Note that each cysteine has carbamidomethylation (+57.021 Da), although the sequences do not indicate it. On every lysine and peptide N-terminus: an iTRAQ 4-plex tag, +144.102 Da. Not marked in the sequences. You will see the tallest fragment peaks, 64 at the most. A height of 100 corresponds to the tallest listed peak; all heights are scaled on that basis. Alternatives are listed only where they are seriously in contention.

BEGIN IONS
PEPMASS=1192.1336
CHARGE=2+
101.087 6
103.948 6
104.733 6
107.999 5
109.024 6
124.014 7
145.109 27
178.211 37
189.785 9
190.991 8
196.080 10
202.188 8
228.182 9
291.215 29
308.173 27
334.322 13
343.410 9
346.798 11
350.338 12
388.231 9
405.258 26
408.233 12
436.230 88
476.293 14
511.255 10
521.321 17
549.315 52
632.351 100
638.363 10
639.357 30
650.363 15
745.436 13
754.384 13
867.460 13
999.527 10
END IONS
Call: YQITLWGPEGNILDYANK
Posterior probability: 99%
Runners-up: nothing close
PTMs: only the fixed ones; Calculated mass: 2382.2463 Da; Explained intensity: 72%; Cleavages seen: 10 of 17; Taxon: Mus musculus; Observed mass: 2382.253 Da; Order not fixed by the main ion series: L5-I12
Matched peaks: y1 +K at 291.215 | y2 +N at 405.258 | y3 +A at 476.293 | y4 +Y at 639.357 | y5 +D at 754.384 | y6 +L at 867.460 | b1 +Y at 308.173 | b2 +Q at 436.230 | b3 +I at 549.315 | b4 +T at 650.363 | y2-NH3 at 388.231 | b4-H2O at 632.351 | b5-H2O at 745.436 | a2 at 408.233 | a3 at 521.321 | intact tag at 145.109

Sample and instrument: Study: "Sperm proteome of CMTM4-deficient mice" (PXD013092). Organism: Mus musculus. Recorded for this sample: material: sperm; itraq mix: Cmtm4 knockout and wild type. Cleavage enzyme: trypsin. Which instrument? Q Exactive.